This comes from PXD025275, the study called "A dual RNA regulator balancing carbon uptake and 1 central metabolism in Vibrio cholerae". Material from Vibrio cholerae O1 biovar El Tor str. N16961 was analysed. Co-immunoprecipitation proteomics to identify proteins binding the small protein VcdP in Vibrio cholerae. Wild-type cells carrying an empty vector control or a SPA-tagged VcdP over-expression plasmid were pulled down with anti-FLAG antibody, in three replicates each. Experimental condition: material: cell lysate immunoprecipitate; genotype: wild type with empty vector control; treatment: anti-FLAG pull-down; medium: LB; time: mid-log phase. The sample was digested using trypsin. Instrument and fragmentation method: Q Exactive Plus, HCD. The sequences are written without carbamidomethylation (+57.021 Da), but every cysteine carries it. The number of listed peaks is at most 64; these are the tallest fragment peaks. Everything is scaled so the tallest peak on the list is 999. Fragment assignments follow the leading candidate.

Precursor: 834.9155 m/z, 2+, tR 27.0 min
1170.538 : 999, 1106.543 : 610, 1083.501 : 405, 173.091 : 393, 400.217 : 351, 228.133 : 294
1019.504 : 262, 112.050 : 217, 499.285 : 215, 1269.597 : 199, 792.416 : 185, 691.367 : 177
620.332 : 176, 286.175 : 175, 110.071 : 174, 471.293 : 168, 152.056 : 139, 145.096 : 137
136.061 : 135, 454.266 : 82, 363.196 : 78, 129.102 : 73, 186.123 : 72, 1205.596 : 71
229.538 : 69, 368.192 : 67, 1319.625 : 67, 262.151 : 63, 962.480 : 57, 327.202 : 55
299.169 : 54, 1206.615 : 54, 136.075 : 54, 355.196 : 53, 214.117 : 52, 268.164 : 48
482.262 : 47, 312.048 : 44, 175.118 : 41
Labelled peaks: 175.118 -> y1; 262.151 -> y2; 363.196 -> y3; 620.332 -> y6; 691.367 -> y7; 792.416 -> y8; 1083.501 -> y11; 1170.538 -> y12; 1269.597 -> y13; 173.091 -> b2; 286.175 -> b3; 400.217 -> b4; 499.285 -> b5; 962.480 -> y10-CH4SO; 1019.504 -> y11-CH4SO; 1106.543 -> y12-CH4SO; 268.164 -> b3-H2O; 482.262 -> b5-NH3; 145.096 -> a2; 471.293 -> a5; 186.123 -> int. NV-CO; 214.117 -> int. NV; 228.133 -> int. LN; 299.169 -> int. ALN; 327.202 -> int. LNV
Proposed peptide: TALNVSGSM[Oxidation]TAGTVTSR [99%]
PTMs: oxidation on M9; Elemental formula: C66H117N21O27S; Mass error: +1.0 ppm; Bond coverage: 11 of 16; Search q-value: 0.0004; Observed mass: 1667.816 Da; Residues the ladder does not order: T1-A2, G7-M9, G12-V14